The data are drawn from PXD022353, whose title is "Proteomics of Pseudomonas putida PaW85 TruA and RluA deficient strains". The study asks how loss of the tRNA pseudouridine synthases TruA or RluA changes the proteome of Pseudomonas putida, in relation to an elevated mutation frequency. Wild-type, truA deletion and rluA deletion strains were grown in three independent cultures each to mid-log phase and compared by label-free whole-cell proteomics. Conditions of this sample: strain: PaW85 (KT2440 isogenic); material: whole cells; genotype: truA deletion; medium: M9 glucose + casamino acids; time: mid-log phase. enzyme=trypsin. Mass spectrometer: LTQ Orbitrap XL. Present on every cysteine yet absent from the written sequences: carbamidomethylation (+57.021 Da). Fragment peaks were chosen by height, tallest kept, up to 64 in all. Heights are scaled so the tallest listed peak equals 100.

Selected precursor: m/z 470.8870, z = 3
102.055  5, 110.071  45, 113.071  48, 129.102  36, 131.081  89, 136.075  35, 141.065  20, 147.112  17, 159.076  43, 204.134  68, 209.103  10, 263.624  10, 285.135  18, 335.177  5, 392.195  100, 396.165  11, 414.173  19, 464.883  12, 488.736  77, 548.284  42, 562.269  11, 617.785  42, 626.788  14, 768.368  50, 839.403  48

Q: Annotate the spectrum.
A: 147.112 [y1 +K]; 204.134 [y2 +G]; 335.177 [y3 +M]; 392.195 [y4 +G]; 548.284 [y6 +GV]; 768.368 [y8 +GY]; 839.403 [y9 +A]; 488.736 [y10^2+ +H]; 562.269 [y11^2+ +F]; 626.788 [y12^2+ +E]; 159.076 [b2 +GT]; 129.102 [y1-H2O]; 617.785 [y12-H2O^2+]; 141.065 [b2-H2O]; 131.081 [a2]; 464.883 [precursor-H2O^3+]; 209.103 [int(HA)]; 285.135 [int(FH)]; 396.165 [int(EFH-H2O)]; 414.173 [int(EFH)]; 102.055 [imm. E]; 110.071 [imm. H]; 136.075 [imm. Y]

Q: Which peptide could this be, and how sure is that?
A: GTEFHAGYGVGMGK (prob. 0.99)